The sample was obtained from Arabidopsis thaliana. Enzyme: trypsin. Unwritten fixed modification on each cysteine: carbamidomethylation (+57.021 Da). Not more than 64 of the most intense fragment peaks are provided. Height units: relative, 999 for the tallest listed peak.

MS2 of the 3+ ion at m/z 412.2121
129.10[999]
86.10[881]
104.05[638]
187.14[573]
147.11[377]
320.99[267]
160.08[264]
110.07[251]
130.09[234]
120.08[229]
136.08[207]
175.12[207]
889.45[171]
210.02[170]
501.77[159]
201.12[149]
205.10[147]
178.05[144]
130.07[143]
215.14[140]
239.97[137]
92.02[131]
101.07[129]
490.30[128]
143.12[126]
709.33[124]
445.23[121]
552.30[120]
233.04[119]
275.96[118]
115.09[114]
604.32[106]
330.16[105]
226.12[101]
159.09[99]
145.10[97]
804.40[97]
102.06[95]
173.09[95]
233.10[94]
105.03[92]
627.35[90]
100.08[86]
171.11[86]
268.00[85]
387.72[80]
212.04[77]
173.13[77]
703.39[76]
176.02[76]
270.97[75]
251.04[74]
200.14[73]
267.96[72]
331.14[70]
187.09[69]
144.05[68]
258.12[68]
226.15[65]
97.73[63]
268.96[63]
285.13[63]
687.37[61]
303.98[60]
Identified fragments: 86.10: imm(L/I); 104.05: imm(M); 110.07: imm(H); 120.08: imm(F); 129.10: y(1)-H2O; 130.09: y(1)-NH3; 147.11: y(1); 205.10: a(2); 233.10: b(2); 330.16: int TLD; 387.72: y(6)^2+; 445.23: y(7)^2+; 490.30: y(4); 501.77: y(8)^2+; 552.30: y(9)^2+; 627.35: y(5); 889.45: y(7)
Candidate: MTLDFHTNKK
Confidence: almost certain, 99%
Modifications: none
Formula: C54H87N15O16S
Theoretical neutral mass: 1233.6176 Da
Error: -2.5 ppm
Bond coverage: 7 of 9
Observed mass: 1233.614 Da